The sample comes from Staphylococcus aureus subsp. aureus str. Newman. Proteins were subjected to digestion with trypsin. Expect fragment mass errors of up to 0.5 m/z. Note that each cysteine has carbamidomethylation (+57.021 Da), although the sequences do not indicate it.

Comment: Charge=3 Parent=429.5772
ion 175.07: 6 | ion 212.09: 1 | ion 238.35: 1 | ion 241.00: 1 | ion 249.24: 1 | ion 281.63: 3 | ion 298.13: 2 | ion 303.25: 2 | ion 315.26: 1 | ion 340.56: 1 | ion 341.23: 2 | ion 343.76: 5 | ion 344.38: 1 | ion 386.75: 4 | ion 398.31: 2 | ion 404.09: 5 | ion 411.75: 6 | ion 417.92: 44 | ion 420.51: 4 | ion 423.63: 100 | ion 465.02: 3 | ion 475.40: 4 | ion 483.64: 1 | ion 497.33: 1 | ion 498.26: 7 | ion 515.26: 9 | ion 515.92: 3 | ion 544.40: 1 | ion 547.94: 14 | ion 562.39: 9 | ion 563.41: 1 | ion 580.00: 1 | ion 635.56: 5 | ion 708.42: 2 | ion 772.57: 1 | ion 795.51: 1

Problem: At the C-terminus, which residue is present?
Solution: R = arginine.

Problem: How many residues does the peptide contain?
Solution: 11 residues in total.

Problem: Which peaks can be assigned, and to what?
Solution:
- y1, 175.07
- y3, 404.09
- y4, 475.40
- y5, 562.39
- y5++, 281.63
- y7++, 386.75
- y8++, 465.02
- b4, 515.26
- b4-NH3, 498.26
- b6-NH3, 708.42
- b10-H2O++, 547.94
- prec-H2O+++, 423.63
- y5 iso1, 563.41

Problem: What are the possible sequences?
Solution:
1) QETRPLSATKR (confident)